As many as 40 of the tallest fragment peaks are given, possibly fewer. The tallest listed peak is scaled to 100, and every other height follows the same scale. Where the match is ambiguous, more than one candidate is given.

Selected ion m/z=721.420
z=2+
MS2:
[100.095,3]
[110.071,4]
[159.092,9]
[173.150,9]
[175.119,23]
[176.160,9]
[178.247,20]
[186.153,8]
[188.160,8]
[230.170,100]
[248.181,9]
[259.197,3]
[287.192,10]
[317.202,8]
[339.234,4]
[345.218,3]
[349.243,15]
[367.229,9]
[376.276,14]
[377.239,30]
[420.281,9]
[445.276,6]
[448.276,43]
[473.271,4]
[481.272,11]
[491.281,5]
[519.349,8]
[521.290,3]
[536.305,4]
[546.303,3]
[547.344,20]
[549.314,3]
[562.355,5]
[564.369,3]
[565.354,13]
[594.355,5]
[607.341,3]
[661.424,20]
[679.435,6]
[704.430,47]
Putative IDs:
1. (tmt)-HNLLQAC(cam)K(tmt) | 0.90
Intensity explained: 31%; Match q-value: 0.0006; Source protein: Structural maintenance of chromosomes protein 1A (SMC1A, Q14683); Position in protein: 927-934; Species: Homo sapiens; Neutral mass: 1440.825 Da; Residues whose order the peaks leave open: L4-Q5
Fragment annotation: 110.071 (imm(H)); 230.170 (intact tag); 339.234 (a1); 345.218 (b4-H2O++); 367.229 (b1); 376.276 (y1); 481.272 (b2); 536.305 (y2); 594.355 (b3); 607.341 (y3)

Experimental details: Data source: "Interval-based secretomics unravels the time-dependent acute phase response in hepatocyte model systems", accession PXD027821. The biological material was derived from Homo sapiens. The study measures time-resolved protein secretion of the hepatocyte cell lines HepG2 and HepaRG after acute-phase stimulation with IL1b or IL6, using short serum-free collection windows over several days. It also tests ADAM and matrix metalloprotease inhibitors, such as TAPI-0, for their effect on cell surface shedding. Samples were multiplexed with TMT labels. The sample: material: secretome (cell culture supernatant). Digested with trypsin. Instrument used: Q Exactive.